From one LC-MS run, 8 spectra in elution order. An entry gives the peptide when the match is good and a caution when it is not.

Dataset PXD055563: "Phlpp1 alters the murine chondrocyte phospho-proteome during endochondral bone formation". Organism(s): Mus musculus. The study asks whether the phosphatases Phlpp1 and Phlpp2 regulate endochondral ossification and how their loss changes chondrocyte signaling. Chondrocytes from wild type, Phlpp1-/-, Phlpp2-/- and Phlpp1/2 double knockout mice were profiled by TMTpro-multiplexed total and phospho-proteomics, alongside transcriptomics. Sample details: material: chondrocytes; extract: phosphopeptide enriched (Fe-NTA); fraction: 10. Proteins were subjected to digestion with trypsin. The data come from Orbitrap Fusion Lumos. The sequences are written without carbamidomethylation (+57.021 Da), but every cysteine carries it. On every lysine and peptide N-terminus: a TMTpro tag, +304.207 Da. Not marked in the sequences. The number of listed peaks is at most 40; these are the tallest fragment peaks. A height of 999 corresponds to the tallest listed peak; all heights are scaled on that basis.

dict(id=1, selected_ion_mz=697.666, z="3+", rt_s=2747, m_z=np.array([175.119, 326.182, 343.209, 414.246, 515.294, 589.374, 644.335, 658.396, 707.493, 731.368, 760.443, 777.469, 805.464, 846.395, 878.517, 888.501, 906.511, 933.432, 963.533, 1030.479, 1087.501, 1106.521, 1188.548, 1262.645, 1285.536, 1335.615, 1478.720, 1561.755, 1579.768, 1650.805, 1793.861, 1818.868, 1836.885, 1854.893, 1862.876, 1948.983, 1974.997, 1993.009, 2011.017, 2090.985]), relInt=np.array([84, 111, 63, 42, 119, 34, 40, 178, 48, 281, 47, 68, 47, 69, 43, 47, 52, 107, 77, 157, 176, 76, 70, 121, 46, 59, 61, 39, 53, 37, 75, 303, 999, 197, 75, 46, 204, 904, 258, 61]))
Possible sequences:
1. RAGS[Phospho]FTGPSDSETAPAR (almost certain)
Modified residues: phosphorylation on S4; Intensity explained: 38%
Peak assignments: 175.119: y1, 326.182: y3-17, 343.209: y3, 414.246: y4, 515.294: y5, 589.374: b3, 644.335: y6, 658.396: b4-98, 731.368: y7, 805.464: b5-98, 846.395: y8, 906.511: b6-98, 933.432: y9, 963.533: b7-98, 1030.479: y10, 1087.501: y11, 1188.548: y12, 1262.645: b10-98, 1335.615: y13, 1478.720: b12-98, 1579.768: b13-98, 1650.805: b14-98, 2090.985: prec

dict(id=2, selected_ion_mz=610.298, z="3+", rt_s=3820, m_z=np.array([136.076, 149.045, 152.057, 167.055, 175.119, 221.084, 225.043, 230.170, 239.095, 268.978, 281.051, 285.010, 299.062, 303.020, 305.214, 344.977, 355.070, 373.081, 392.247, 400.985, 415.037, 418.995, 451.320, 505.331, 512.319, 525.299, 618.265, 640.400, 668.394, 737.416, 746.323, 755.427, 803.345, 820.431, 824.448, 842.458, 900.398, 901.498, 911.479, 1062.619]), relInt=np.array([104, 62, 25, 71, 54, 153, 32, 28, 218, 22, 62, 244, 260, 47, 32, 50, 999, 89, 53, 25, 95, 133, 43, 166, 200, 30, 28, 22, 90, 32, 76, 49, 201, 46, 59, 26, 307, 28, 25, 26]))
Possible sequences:
1. SLYSSSPGGAY[Phospho]VTR (almost certain)
Modified residues: phosphorylation on Y11; Intensity explained: 31%
Peak assignments: 136.076: Y immonium, 175.119: y1, 305.214: intact tag, 392.247: b1, 505.331: b2, 618.265: y4, 640.400: a3, 668.394: b3, 737.416: b4-18, 746.323: y6, 755.427: b4, 803.345: y7, 824.448: b5-18, 842.458: b5, 900.398: y8, 911.479: b6-18

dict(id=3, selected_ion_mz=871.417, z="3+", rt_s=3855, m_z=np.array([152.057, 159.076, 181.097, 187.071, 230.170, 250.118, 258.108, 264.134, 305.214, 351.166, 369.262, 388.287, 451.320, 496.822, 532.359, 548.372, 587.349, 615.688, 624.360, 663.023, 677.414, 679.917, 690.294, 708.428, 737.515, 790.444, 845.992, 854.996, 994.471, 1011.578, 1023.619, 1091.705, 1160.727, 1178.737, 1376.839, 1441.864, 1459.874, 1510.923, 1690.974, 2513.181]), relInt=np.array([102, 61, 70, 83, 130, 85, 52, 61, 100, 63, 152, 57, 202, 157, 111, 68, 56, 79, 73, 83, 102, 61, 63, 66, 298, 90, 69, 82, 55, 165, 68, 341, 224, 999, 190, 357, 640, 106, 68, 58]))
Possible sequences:
1. KPASVSPTT[Phospho]PTS[Phospho]PTEGEAS (about even)
2. KPASVSPT[Phospho]TPTS[Phospho]PTEGEAS (less likely)
3. KPASVSPTT[Phospho]PT[Phospho]SPTEGEAS (less likely)
Peak assignments, taking the likeliest candidate: 159.076: y2-18, 187.071: int EG, 258.108: int GEA, 305.214: intact tag, 369.262: b1(2+), 496.822: b4(2+), 679.917: b8-18(2+), 690.294: y7, 737.515: b1, 1091.705: b5, 1160.727: b6-18, 1178.737: b6, 1376.839: b8, 1459.874: b9-98

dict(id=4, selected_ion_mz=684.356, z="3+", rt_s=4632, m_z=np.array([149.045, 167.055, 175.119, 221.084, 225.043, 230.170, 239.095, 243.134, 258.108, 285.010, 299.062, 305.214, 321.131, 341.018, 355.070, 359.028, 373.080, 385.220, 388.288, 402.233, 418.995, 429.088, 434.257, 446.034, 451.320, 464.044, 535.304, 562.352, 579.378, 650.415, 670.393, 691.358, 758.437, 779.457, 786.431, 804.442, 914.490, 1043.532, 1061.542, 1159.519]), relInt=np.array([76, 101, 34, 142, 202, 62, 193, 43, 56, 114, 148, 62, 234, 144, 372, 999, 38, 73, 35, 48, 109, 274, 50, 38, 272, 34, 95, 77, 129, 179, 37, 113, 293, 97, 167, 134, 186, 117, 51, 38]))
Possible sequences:
1. ETS[Phospho]SLQELEAQK (about even)
2. ETSS[Phospho]LQELEAQK (about even)
Peak assignments, taking the likeliest candidate: 305.214: intact tag, 434.257: b1, 451.320: y1, 535.304: b2, 562.352: y2-17, 579.378: y2, 650.415: y3, 691.358: b4-98, 779.457: y4, 804.442: b5-98, 1061.542: b7-98, 1159.519: b7

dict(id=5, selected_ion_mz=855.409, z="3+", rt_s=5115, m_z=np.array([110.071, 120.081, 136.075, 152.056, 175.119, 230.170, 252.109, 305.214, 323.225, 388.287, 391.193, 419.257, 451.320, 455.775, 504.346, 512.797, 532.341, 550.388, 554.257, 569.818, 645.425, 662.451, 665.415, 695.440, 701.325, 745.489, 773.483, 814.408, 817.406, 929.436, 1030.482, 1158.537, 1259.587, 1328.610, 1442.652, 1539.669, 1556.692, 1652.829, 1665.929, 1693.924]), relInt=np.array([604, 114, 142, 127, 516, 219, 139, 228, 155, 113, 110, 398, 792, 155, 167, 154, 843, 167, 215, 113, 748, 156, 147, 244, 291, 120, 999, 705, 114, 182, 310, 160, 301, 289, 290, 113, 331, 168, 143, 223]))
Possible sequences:
1. NLLQHNNS[Phospho]TQTDIFYTDR (highly likely)
2. NLLQHNNST[Phospho]QTDIFYTDR (less likely)
Modified residues: phosphorylation on S8; Intensity explained: 76%
Peak assignments, taking the likeliest candidate: 110.071: H immonium, 120.081: F immonium, 136.075: Y immonium, 175.119: y1, 252.109: int HN, 305.214: intact tag, 391.193: y3, 419.257: b1, 455.775: b5(2+), 504.346: a2, 512.797: b6(2+), 532.341: b2, 554.257: y4, 569.818: b7(2+), 645.425: b3, 701.325: y5, 745.489: a4, 773.483: b4, 814.408: y6, 929.436: y7, 1030.482: y8, 1158.537: y9, 1259.587: y10, 1328.610: y11-98, 1442.652: y12-98, 1556.692: y13-98, 1652.829: b12-98

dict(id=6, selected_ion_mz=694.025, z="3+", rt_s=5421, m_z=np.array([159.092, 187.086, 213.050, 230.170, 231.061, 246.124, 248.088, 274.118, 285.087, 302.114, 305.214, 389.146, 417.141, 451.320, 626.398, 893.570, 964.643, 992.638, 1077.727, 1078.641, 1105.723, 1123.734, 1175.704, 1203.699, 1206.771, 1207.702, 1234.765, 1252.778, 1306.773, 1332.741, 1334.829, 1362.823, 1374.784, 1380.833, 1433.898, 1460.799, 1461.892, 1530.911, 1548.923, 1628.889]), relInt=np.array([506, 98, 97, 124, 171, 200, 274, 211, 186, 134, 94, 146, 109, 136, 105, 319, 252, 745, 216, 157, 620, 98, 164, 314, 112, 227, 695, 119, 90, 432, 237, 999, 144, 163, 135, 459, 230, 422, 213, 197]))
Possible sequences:
1. SKS[Phospho]VIEQVSWDN (highly likely)
2. S[Phospho]KSVIEQVSWDN (less likely)
Modified residues: phosphorylation on S3; Intensity explained: 70%
Peak assignments, taking the likeliest candidate: 159.092: W immonium, 231.061: y2-17, 246.124: int SW-28, 248.088: y2, 274.118: int SW, 302.114: int WD, 305.214: intact tag, 389.146: int SWD, 417.141: y3-17, 893.570: b3-98, 992.638: b4-98, 1105.723: b5-98, 1175.704: a5, 1203.699: b5, 1234.765: b6-98, 1332.741: b6, 1362.823: b7-98, 1460.799: b7, 1461.892: b8-98, 1548.923: b9-98, 1628.889: b9-18

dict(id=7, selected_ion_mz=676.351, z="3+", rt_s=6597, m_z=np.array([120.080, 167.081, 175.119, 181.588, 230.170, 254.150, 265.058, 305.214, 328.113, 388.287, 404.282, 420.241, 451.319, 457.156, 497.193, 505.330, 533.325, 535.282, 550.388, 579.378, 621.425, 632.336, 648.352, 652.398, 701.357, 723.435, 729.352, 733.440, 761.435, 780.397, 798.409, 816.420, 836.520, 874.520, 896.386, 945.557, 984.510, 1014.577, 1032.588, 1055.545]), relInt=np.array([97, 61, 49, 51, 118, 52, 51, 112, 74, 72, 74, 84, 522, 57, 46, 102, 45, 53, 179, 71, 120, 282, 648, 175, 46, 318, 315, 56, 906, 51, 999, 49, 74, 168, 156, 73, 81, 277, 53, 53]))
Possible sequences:
1. DLDLLASVPS[Phospho]PSSVSR (almost certain)
Modified residues: phosphorylation on S10; Intensity explained: 62%
Peak assignments: 175.119: y1, 265.058: int PS[Phospho], 305.214: intact tag, 420.241: b1, 505.330: a2, 533.325: b2, 535.282: y5, 632.336: y6, 648.352: b3, 701.357: y7-98, 733.440: a4, 761.435: b4, 798.409: y8-98, 874.520: b5, 896.386: y8, 945.557: b6, 984.510: y10-98, 1014.577: b7-18, 1032.588: b7, 1055.545: y11-98

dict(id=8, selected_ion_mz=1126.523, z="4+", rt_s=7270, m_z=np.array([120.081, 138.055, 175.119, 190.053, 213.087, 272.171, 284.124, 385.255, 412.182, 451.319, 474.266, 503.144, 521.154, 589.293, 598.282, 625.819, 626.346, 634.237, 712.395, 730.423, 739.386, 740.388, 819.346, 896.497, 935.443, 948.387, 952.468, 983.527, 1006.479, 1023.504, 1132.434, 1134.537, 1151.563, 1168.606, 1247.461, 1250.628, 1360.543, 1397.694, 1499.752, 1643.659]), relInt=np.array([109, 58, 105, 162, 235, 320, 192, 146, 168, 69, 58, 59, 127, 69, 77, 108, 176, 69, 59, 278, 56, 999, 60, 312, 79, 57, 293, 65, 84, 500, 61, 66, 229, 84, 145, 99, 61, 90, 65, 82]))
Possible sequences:
1. SSFNPDAQVFVPIGSQDSSLSSS[Phospho]PSPSFGQSPS[Phospho]PTFIPR (less likely)
2. SSFNPDAQVFVPIGSQDSSLSSSPS[Phospho]PSFGQSPS[Phospho]PTFIPR (less likely)
3. SSFNPDAQVFVPIGS[Phospho]QDSSLSSSPSPSFGQSPS[Phospho]PTFIPR (less likely)
4. SSFNPDAQVFVPIGSQDS[Phospho]SLSSSPSPSFGQSPS[Phospho]PTFIPR (less likely)
Peak assignments, taking the likeliest candidate: 120.081: F immonium, 175.119: y1, 213.087: int PD, 272.171: y2, 284.124: int PDA, 385.255: y3, 412.182: int PDAQ, 598.282: int PIGSQD, 626.346: b3, 712.395: a4, 730.423: y6, 740.388: b4, 896.497: y8-98, 935.443: b6-17, 952.468: b6, 983.527: y9-98, 1006.479: b7-17, 1023.504: b7, 1134.537: b8-17, 1151.563: b8, 1168.606: y11-98, 1250.628: b9, 1397.694: b10, 1499.752: y14-98